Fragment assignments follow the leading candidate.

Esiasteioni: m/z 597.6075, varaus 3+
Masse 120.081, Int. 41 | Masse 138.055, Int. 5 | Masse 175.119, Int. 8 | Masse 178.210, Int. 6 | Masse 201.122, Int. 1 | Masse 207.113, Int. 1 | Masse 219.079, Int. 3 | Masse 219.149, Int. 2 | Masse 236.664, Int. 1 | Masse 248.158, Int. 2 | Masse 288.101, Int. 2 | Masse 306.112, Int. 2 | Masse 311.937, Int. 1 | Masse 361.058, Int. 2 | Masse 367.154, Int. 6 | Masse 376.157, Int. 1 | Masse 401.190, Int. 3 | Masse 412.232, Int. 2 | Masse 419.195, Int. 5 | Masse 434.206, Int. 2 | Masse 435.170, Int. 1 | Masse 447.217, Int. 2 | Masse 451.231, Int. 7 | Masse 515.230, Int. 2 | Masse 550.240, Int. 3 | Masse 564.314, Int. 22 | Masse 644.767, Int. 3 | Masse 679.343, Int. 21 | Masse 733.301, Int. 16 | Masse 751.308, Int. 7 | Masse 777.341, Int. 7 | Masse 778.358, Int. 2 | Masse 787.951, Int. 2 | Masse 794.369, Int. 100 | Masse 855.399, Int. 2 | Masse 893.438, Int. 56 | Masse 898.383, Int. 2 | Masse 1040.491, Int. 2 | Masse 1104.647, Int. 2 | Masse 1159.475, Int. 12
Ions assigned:
- 120.08: imm. F
- 175.12: y1
- 201.12: int(SI)
- 219.08: b2
- 288.10: b3-H2O
- 306.11: b3
- 401.19: b4-H2O
- 419.20: b4
- 434.21: y3-NH3
- 447.22: y7++
- 451.23: y3
- 550.24: b5
- 564.31: y4
- 679.34: y5
- 733.30: b7-H2O
- 751.31: b7
- 777.34: y6-NH3
- 778.36: y13-NH3++
- 794.37: y6
- 893.44: y7
- 898.38: b8
- 1040.49: y8
Peptide matches:
* AM[Oxidation]SIMNSFVN[Deamidated]DIFER (0.99)
Modifications: oxidation on M2 and deamidation on N10; Elemental formula: C77H119N19O26S2; Calculated monoisotopic mass: 1789.8015 Da; Precursor error: -0.5 ppm; Intensity explained: 85%; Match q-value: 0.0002; From protein: Histone H2B (LOC118278906, A0A9R0DHW5); Residues: 57-71; Protein's organism: Spodoptera frugiperda; Precursor neutral mass: 1789.801 Da; Order taken from the database: A1-M2, N6-S7, F13-E14

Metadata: Species listed for the study: Spodoptera frugiperda and Trichoplusia ni. The sample: strain: High Five; material: cells; extract: tryptic peptides, high pH reversed-phase prefractionated; method: MaxQuant Andromeda peak list, HCD FTMS. The protease used was trypsin. Fragments with a clear isotope pattern were recalculated as singly charged ions.